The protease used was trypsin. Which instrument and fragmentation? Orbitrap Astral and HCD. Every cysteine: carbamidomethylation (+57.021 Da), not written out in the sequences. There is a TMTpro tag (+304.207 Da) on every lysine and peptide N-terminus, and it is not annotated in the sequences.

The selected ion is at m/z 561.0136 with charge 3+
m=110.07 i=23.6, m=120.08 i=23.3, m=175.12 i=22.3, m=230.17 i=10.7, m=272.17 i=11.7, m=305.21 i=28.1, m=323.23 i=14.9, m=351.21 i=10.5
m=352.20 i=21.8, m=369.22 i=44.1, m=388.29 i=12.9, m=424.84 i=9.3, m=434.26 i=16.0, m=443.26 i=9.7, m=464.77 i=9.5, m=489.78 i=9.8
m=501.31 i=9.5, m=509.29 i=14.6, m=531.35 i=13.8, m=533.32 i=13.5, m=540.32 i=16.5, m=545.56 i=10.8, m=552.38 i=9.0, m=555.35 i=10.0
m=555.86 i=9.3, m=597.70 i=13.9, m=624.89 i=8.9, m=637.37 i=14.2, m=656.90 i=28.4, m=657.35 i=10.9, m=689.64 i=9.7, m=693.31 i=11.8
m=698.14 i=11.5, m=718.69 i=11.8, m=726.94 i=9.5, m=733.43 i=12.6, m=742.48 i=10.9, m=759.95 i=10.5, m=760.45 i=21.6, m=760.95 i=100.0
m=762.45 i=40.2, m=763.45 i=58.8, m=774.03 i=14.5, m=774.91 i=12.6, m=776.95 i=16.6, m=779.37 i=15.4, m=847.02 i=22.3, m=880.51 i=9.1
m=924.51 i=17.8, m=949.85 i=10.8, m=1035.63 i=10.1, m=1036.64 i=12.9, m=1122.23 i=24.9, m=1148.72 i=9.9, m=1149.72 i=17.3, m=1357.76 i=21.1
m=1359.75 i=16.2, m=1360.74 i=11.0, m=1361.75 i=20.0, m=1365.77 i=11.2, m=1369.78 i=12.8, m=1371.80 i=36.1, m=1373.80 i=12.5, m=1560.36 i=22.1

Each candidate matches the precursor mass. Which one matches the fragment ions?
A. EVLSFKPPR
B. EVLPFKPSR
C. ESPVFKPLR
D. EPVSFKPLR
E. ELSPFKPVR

Choice A (EVLSFKPPR). Matched ions (b and y): 10 for A, 5 for B, 2 for C, 2 for D and 2 for E.

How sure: 99%
Marked peaks: imm(F) = 120.08, y1 = 175.12, y2 = 272.17, cleaved tag = 305.21, y3-H2O = 351.21, y3-NH3 = 352.20, y3 = 369.22, b1 = 434.26, b2 = 533.32, precursor-NH3^3+ = 555.35, b6^2+ = 656.90, b4 = 733.43, b5 = 880.51, y6 = 1035.63, y6 isotope = 1036.64, y7 = 1148.72